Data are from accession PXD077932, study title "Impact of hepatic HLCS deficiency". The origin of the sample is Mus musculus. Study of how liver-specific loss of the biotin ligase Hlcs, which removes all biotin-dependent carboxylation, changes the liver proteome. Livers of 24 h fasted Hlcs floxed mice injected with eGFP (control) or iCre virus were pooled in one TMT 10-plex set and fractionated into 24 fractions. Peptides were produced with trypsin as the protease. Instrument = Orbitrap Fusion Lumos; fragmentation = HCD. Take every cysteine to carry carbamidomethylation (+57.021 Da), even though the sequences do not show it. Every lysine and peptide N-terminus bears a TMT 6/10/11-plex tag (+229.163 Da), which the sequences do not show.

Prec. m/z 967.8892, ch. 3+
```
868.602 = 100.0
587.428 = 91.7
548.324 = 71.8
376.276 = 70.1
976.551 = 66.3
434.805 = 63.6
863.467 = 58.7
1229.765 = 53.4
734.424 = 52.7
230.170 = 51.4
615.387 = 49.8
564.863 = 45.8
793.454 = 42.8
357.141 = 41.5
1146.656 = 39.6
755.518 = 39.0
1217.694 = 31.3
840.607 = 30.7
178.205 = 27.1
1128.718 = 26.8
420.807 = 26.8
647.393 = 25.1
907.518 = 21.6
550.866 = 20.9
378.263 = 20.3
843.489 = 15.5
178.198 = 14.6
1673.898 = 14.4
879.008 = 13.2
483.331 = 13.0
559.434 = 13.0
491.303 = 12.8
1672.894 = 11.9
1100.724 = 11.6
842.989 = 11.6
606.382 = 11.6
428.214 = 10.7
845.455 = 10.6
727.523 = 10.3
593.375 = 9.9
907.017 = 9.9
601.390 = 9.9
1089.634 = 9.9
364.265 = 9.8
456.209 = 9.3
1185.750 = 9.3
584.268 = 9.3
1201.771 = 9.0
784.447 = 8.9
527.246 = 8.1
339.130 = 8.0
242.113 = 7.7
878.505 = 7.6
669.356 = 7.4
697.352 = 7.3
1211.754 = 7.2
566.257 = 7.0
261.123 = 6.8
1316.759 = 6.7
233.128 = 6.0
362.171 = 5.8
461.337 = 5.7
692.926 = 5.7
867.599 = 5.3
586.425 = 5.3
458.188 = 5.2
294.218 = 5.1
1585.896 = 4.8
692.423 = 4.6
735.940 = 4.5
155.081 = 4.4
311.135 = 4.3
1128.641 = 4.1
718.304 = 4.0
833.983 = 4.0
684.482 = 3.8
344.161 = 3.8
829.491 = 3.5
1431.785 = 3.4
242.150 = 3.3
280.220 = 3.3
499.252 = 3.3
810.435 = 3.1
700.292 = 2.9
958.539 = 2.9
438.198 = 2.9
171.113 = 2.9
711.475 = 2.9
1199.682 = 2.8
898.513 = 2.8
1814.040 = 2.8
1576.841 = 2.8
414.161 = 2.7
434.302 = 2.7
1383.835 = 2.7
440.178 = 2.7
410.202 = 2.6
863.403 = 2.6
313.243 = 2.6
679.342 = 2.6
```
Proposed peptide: KPALPYTPGSDVAGIIESVGDK (confident, 99%)
PTMs: only the fixed ones
Chemical formula: C123[13C]12H220N27[15N]3O39
Calculated mass: 2900.6468 Da
Mass error: -0.3 ppm
Matched intensity: 83%
Bond coverage: 20 of 21
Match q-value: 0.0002
Taxon: Mus musculus
Order not fixed by the main ion series: P8-G9
Assigned peaks: 155.081 [int PG] | 171.113 [int VA] | 230.170 [cleaved tag] | 233.128 [int PY-CO] | 242.113 [int PGS] | 242.150 [int AGI] | 261.123 [int PY] | 294.218 [b1 2+] | 344.161 [int PYT-H2O] | 357.141 [int PGSD] | 362.171 [int PYT] | 376.276 [y1] | 378.263 [b3 2+] | 434.805 [b4 2+] | 456.209 [int PGSDV] | 483.331 [b5 2+] | 491.303 [y2] | 527.246 [int PGSDVA] | 548.324 [y3] | 559.434 [a1] | 564.863 [b6 2+] | 587.428 [b1] | 606.382 [b7-H2O 2+] | 615.387 [b7 2+] | 647.393 [y4] | 684.482 [b2] | 692.423 [b9 2+] | 692.926 [b9 2+ isotope] | 727.523 [a3] | 734.424 [y5] | 735.940 [b10 2+] | 755.518 [b3] | 784.447 [b11-H2O 2+] | 793.454 [b11 2+] | 833.983 [b12-H2O 2+] | 840.607 [a4] | 842.989 [b12 2+] | 843.489 [b12 2+ isotope] | 845.455 [y6-H2O] | 863.467 [y6] | 868.602 [b4] | 878.505 [b13 2+] | 879.008 [b13 2+ isotope] | 907.017 [b14 2+] | 958.539 [y7-H2O] | 976.551 [y7] | 1089.634 [y8] | 1100.724 [a6] | 1128.641 [y9-H2O] | 1128.718 [b6] | 1146.656 [y9] | 1199.682 [y10-H2O] | 1201.771 [a7] | 1211.754 [b7-H2O] | 1217.694 [y10] | 1229.765 [b7] | 1316.759 [y11] | 1383.835 [b9] | 1431.785 [y12] | 1585.896 [b11] | 1672.894 [y15] | 1673.898 [y15 isotope]